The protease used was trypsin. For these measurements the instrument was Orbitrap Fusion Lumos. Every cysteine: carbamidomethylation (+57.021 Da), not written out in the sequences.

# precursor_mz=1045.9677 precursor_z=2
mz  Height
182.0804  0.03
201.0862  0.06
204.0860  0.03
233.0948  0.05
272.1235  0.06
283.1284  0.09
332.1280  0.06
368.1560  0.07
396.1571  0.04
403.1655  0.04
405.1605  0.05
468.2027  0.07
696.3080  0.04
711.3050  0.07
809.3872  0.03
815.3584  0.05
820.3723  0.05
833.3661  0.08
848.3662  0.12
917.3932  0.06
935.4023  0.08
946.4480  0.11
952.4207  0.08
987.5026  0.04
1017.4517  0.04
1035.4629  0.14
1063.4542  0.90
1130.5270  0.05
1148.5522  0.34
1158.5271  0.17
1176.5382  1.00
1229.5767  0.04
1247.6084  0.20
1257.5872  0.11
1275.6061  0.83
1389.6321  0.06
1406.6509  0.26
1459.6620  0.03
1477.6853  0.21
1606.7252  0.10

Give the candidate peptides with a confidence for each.
TEHTQNHSQIVMAEAMTY
ID confidence: almost certain

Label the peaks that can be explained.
{"182.0804": "y1", "201.0862": "int(AE)", "233.0948": "int(MT)", "272.1235": "int(AEA)", "283.1284": "y2", "332.1280": "int(MAE)", "368.1560": "b3", "396.1571": "y3-H2O", "403.1655": "int(MAEA)", "711.3050": "b6", "820.3723": "a7", "848.3662": "b7", "917.3932": "b8-H2O", "935.4023": "b8", "1035.4629": "a9", "1063.4542": "b9", "1158.5271": "b10-H2O", "1176.5382": "b10", "1247.6084": "a11", "1257.5872": "b11-H2O", "1275.6061": "b11", "1389.6321": "b12-NH3", "1406.6509": "b12", "1459.6620": "b13-H2O", "1477.6853": "b13", "1606.7252": "b14"}

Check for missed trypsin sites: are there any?
It has none.

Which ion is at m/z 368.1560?
That's b3 at m/z 368.1560, in other words the first 3 residues (TEH), charge 1+.

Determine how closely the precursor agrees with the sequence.
Expected m/z 1045.9671; deviation +0.5 ppm.

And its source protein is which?
Cytosol aminopeptidase (g.23098, A0A1B6G7K8, Cuerna arida), residues 346 to 363.